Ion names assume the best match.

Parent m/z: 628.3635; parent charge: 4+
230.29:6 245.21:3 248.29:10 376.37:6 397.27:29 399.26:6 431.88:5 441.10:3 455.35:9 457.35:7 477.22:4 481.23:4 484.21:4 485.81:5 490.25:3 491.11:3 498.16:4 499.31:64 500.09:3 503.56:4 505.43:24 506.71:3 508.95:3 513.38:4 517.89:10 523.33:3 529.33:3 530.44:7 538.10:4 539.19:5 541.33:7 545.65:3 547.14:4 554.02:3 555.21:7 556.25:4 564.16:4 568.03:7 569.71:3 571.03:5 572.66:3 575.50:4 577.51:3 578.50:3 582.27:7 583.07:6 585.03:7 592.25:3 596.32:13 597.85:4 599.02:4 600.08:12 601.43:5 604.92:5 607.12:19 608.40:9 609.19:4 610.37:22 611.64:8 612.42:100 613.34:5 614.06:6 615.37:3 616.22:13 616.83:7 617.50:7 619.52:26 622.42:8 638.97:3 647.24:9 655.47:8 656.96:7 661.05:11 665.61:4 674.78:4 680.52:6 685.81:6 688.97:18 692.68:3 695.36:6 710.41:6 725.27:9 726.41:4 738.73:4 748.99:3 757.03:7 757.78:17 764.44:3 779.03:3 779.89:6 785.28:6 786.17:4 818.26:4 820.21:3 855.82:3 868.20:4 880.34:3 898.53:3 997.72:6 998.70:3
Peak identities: 376.37 (y1+); 530.44 (y3+); 517.89 (y5++); 688.97 (y8++); 757.78 (y9++); 505.43 (y9+++); 457.35 (b2+); 710.41 (b5+); 898.53 (b7+); 997.72 (b8+); 499.31 (b8++); 661.05 (b14+++); 616.22 (b10-H2O++ or b10-NH3++); 998.70 (b8+ M+1)
Putative peptide: (+229.16)-NIPVGSTVHNVEM(+15.99)K(+229.16)PGK(+229.16)
ID confidence: 0.99
Molecular formula: C102[13C]12H191N26[15N]3O31S; Theoretical neutral mass: 2509.4295 Da; Bond coverage: 8 of 16; Order not shown by the fragments: N1-I2, P3-G5, S6-T7, N10-E12, M13-K14, P15-G16

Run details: Digestion enzyme: trypsin. MS2 spectra: CID, acquired on Orbitrap Fusion Lumos. Fragment masses are of low resolution, good to about 0.5 m/z.